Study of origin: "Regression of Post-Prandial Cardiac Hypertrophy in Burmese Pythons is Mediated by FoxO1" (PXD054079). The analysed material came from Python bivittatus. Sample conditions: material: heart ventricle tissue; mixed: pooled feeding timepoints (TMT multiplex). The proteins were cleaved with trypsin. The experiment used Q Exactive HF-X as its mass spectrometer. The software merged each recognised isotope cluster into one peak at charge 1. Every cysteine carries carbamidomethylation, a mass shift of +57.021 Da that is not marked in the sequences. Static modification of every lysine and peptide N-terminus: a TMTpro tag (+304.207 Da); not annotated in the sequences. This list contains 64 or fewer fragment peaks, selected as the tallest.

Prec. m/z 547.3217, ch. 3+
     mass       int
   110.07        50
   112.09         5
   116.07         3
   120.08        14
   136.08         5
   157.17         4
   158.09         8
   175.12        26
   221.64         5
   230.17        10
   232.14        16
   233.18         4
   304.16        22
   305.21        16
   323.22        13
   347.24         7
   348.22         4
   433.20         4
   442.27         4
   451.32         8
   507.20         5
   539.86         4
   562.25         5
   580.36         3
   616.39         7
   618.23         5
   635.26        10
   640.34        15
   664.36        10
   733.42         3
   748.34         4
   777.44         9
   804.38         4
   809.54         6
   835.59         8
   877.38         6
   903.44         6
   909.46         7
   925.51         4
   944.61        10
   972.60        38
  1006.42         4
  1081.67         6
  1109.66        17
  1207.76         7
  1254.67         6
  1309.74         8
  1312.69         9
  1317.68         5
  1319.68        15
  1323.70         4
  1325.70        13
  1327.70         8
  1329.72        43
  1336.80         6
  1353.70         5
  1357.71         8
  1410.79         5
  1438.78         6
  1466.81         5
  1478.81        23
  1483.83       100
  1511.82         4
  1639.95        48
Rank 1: KVIEEEER - highly likely
Theoretical neutral mass: 1638.9438 Da
Precursor error: -0.3 ppm
Explained intensity: 22%
Backbone bonds with an ion: 6 of 7
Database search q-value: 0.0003
Protein match: Phosphodiesterase (PDE3A, A0A9F5IV32)
Species: Python bivittatus
Neutral mass: 1638.943 Da
Fragment matches: 112.09 [imm. R-NH3], 158.09 [y1-NH3], 175.12 [y1], 304.16 [y2], 305.21 [intact tag], 433.20 [y3], 539.86 [b4²⁺], 562.25 [y4], 733.42 [b7²⁺], 804.38 [y6], 903.44 [y7], 1207.76 [b5], 1336.80 [b6], 1639.95 [p]